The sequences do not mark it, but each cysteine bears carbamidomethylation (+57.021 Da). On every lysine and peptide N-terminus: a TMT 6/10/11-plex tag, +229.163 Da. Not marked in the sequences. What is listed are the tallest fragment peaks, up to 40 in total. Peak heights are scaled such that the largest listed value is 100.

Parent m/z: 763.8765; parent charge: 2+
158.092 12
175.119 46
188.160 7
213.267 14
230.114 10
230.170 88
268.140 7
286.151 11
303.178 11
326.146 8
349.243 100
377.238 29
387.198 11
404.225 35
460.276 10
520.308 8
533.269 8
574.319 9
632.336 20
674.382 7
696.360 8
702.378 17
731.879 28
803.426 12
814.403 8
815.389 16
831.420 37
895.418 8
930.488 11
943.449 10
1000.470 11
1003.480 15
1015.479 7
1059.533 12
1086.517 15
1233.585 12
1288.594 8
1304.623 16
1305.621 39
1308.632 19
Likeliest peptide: FM[Oxidation]NQEVETQR
Confidence: firm, 99%
Next best: none close
Mods: oxidation on M2
Bonds covered: 7 of 9
Residues whose order the peaks leave open: N3-E5
Explained peaks:
- 349.243: a1
- 230.170: intact tag
- 175.119: y1
- 831.420: b5-CH4SO
- 404.225: y3
- 377.238: b1
- 731.879: p-CH4SO++
- 632.336: y5
- 702.378: b4-CH4SO
- 1086.517: y9-CH4SO
- 1003.480: y8
- 158.092: y1-NH3
- 1059.533: b7-CH4SO
- 303.178: y2
- 930.488: b6-CH4SO
- 387.198: y3-NH3
- 286.151: y2-NH3
- 460.276: b2-CH4SO
- 230.114: TQ internal
- 574.319: b3-CH4SO
- 533.269: y4
- 895.418: b5

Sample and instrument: Origin (species): Mus musculus. Experimental condition: run type: fraction series; material: hippocampus; time: 12 months of age; extract: RIPA-insoluble fraction (8 M urea, 2% SDS); tmt mix: wild type and N40K transgenic; fraction: 34. Protease: trypsin. The instrument was Q Exactive HF, and the fragmentation method was HCD.